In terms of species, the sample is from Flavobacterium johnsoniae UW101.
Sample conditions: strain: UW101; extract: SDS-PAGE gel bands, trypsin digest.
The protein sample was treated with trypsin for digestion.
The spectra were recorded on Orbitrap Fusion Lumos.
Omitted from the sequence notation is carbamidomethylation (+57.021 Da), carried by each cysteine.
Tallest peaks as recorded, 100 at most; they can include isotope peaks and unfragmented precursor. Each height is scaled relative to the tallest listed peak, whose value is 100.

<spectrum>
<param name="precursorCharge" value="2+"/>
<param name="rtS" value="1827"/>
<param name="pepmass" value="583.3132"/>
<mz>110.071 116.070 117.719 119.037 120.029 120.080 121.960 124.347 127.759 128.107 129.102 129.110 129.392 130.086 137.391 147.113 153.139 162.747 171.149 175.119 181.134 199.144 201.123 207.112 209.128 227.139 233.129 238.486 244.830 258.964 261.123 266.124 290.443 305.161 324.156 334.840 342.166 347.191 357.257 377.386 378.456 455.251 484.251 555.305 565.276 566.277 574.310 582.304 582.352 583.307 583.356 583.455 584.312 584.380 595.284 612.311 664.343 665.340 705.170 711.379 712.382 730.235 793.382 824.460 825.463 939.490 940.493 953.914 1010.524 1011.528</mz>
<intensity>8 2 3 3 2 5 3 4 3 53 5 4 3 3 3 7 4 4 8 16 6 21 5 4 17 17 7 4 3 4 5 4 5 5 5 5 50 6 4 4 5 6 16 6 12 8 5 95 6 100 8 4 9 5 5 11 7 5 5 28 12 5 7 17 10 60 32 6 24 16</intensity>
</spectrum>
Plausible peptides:
- [+42.0106]-IADIVQHAEK, probability 70%
Peak annotations:
y1: 147.113
y3: 347.191
y4: 484.251
y5: 612.311
y6: 711.379
y7: 824.460
y8: 939.490
y9: 1010.524
b2: 227.139
b3: 342.166
b4: 455.251
y1-H2O: 129.102
y1-NH3: 130.086
y5-NH3: 595.284
b2-H2O: 209.128
b3-H2O: 324.156
a1: 128.107
a2: 199.144
p-H2O²⁺: 574.310
int QH: 266.124
immonium H: 110.071
a1+i: 129.110
y6+i: 712.382
y7+i: 825.463
y8+i: 940.493
y9+i: 1011.528